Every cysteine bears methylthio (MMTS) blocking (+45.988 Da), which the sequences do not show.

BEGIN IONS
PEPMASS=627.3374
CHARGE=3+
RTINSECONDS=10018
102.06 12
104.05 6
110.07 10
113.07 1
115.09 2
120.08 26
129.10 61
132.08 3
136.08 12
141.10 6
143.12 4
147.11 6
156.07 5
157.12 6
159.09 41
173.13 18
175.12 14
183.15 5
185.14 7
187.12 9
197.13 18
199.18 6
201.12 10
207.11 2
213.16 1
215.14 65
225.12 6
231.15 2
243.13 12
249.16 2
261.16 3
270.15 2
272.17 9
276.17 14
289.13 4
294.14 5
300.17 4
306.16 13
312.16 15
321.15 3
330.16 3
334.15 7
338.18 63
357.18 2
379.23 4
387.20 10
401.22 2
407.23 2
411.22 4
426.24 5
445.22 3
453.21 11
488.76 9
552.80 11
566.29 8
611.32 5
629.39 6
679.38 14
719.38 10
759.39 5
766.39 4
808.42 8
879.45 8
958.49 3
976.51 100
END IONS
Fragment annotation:
mz,ion
175.12,y1+
338.18,y2+
453.21,y3+
566.29,y4+
679.38,y5+
808.42,y6+
879.45,y7+
976.51,y8+
488.76,y8++
552.80,y9++
719.38,y11++
243.13,b2+
330.16,b3+
321.15,y2-NH3+
225.12,b2-H2O+
312.16,b3-H2O+
611.32,b5-H2O+
102.06,a1+
215.14,a2+
173.13,internal-IS-CO
201.12,internal-IS
272.17,internal-LW-CO
276.17,internal-FK
300.17,internal-LW
306.16,internal-WF-CO
334.15,internal-WF
387.20,internal-SLW
411.22,internal-PAEL
120.08,imm. F
136.08,imm. Y
159.09,imm. W
Peptide candidates:
* EISLWFKPAELIDYR (near certain, 99%)
PTMs: none | Mass error: +1.3 ppm | Share of listed intensity explained: 72% | Bond coverage: 12 of 14

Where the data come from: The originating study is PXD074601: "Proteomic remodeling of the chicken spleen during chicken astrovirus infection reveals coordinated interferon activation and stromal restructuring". In terms of species, the sample is from Gallus gallus. Conditions of this sample: strain: specific-pathogen-free White Leghorn; material: spleen; time: 4 days post-infection. Protein digestion was performed with trypsin. The mass spectrometer used for acquisition was Q Exactive.